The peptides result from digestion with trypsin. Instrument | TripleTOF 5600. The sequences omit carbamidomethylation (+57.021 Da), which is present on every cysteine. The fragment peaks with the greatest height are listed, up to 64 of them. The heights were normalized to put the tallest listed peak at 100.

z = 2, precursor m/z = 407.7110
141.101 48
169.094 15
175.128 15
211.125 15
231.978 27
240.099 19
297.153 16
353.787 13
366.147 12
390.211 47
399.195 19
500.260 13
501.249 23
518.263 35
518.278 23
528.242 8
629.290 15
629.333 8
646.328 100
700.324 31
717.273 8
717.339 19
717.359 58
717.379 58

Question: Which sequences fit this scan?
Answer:
1. PAQQSGAR | 0.99

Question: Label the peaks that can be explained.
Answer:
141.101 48 a2
169.094 15 b2
175.128 15 unknown
211.125 15 unknown
231.978 27 unknown
240.099 19 unknown
297.153 16 b3
353.787 13 unknown
366.147 12 unknown
390.211 47 y4
399.195 19 precursor-NH3++
500.260 13 y5-H2O
501.249 23 y5-NH3
518.263 35 y5
518.278 23 unknown
528.242 8 unknown
629.290 15 y6-NH3
629.333 8 unknown
646.328 100 y6
700.324 31 y7-NH3
717.273 8 unknown
717.339 19 unknown
717.359 58 y7
717.379 58 unknown

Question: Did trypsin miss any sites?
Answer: No, none.

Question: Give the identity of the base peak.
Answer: Identity of m/z 646.328: y6 - the last 6 residues (QQSGAR), charge 1+.